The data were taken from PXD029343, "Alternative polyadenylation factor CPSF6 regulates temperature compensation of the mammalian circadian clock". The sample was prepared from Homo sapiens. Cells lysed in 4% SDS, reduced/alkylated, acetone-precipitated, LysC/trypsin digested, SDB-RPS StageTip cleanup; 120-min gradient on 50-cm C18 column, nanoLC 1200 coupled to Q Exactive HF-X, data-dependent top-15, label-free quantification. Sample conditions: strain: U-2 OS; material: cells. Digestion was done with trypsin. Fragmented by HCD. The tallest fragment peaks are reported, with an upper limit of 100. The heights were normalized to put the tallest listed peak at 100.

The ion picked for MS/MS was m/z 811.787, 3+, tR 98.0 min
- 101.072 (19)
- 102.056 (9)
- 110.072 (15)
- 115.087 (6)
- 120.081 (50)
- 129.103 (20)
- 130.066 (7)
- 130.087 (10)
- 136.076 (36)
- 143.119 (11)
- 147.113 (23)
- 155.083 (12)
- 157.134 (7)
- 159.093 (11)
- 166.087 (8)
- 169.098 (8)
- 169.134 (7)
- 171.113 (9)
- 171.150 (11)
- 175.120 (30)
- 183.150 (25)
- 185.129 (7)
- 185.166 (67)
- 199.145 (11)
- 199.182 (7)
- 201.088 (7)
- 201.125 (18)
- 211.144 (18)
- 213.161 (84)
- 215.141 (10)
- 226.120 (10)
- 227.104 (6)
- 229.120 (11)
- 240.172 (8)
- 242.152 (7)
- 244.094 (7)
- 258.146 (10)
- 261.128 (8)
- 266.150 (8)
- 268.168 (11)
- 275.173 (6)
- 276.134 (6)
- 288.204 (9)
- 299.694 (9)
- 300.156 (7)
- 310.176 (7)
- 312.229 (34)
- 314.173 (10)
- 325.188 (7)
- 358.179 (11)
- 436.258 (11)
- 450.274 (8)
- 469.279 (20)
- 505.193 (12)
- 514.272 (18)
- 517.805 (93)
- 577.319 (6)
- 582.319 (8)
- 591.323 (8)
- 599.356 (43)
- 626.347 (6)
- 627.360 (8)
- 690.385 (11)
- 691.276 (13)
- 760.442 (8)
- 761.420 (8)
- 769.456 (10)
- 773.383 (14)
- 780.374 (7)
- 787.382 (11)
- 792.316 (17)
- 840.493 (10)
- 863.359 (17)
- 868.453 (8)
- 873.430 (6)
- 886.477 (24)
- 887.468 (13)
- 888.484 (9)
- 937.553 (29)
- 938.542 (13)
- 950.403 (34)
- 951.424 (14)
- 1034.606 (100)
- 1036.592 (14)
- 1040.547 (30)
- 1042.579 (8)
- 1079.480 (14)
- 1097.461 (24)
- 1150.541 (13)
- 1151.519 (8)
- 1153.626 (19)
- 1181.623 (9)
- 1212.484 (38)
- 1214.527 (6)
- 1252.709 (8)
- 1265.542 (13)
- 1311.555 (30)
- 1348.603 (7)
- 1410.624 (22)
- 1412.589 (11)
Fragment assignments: 147.113 (y_1 +K); 275.173 (y_2 +Q); 599.356 (y_5 +PQV); 769.456 (y_7 +GL); 840.493 (y_8 +A); 937.553 (y_9 +P); 469.279 (y_9^2+); 1034.606 (y_10 +P); 517.805 (y_10^2+); 1181.623 (y_11 +M[+15.9949]); 591.323 (y_11^2+); 213.161 (b_2 +LV); 626.347 (b_7); 773.383 (b_8 +M[+15.9949]); 886.477 (b_9 +L); 1040.547 (b_11 +PG); 1153.626 (b_12 +L); 1252.709 (b_13 +V); 129.103 (y_1-18); 130.087 (y_1-17); 258.146 (y_2-17); 582.319 (y_5-17); 868.453 (b_9-18); 185.166 (a_2); 226.120 (internal-PAG); 242.152 (internal-AGL); 244.094 (internal-GAD); 266.150 (internal-PPA); 268.168 (internal-LPG); 300.156 (internal-ADL); 325.188 (internal-PQV); 358.179 (internal-M[+15.9949]LP); 436.258 (internal-PPAGL); 514.272 (internal-PGLVM[+15.9949]); 101.072 (imm(Q))
Assignment: LVGGADLM[+15.9949]LPGLVM[+15.9949]PPAGLPQVQK
Estimated confidence: 0.99
PTMs: oxidation on M8 and oxidation on M14
Chemical formula: C109H185N27O31S2
Theoretical neutral mass: 2432.3171 Da
Share of listed intensity explained: 47%
Bond coverage: 14 of 23
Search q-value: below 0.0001
Taxon: Homo sapiens
Neutral mass: 2432.339 Da